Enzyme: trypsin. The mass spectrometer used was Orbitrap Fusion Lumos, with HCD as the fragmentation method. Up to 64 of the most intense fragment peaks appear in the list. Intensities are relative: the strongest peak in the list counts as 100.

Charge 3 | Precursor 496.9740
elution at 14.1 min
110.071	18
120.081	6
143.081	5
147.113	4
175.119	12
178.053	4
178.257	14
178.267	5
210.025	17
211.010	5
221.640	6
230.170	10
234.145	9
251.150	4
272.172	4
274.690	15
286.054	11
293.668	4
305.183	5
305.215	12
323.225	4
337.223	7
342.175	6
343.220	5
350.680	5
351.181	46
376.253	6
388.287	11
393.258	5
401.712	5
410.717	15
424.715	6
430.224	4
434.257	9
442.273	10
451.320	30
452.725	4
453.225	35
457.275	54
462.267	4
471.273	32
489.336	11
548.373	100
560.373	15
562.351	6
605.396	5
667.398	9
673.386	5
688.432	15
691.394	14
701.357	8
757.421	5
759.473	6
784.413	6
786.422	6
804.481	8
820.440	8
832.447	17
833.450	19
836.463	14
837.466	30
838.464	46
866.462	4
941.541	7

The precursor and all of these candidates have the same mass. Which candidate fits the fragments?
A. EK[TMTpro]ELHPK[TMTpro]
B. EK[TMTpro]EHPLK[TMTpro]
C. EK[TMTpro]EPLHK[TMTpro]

A - EK[TMTpro]ELHPK[TMTpro].

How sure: strong, 95%
Labelled peaks:
mz,ion
548.373,y2
471.273,b5^2
451.320,y1
110.071,imm H
274.690,y2^2
691.394,b3
305.215,whole tag
804.481,b4
941.541,b5
562.351,b2
673.386,b3-H2O
343.220,y3^2
462.267,b5-H2O^2